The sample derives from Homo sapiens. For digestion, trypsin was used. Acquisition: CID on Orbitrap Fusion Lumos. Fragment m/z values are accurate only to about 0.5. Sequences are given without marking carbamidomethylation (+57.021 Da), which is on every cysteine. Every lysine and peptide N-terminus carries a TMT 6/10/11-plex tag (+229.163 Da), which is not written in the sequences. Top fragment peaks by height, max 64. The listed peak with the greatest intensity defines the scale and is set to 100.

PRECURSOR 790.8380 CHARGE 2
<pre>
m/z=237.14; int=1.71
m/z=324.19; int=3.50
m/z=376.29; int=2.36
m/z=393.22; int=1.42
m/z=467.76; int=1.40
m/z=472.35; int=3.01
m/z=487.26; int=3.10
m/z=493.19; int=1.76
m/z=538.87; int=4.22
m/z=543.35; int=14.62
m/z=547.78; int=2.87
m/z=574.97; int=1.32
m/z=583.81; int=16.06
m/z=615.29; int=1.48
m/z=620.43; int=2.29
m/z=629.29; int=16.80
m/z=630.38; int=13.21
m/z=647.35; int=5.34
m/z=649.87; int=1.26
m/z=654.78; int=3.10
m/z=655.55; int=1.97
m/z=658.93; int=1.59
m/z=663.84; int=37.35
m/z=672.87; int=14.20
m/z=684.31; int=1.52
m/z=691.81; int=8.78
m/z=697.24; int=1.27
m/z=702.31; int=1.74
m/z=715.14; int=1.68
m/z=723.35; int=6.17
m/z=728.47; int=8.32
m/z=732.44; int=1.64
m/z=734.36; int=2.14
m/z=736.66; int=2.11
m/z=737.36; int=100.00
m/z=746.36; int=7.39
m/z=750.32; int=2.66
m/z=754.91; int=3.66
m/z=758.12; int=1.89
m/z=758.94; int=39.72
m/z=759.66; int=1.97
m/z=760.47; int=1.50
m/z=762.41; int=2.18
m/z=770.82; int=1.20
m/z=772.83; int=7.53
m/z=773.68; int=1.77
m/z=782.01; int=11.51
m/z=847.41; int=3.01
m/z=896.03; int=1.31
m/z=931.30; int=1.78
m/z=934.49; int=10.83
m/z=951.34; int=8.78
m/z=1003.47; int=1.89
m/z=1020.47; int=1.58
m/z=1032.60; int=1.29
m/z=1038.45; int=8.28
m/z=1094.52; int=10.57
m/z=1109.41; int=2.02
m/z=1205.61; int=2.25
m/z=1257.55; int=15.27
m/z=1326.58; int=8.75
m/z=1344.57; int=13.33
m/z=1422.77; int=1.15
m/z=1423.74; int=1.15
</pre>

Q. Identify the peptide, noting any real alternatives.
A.
1) NQASCGSCYSFA (99%)

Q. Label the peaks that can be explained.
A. y2 (237.14); y3 (324.19); y4 (487.26); y5 (647.35); y6 (734.36); y8 (951.34); y9 (1038.45); y10 (1109.41); b2 (472.35); b3 (543.35); b4 (630.38); b6 (847.41); b7 (934.49); b8 (1094.52); b9 (1257.55); b10 (1344.57); y5-H2O (629.29); b10-H2O (1326.58); a5 (762.41); prec-H2O++ (782.01)

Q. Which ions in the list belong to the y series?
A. y2, y3, y4, y5, y6, y8, y9 and y10.

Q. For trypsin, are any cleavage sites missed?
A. No, none.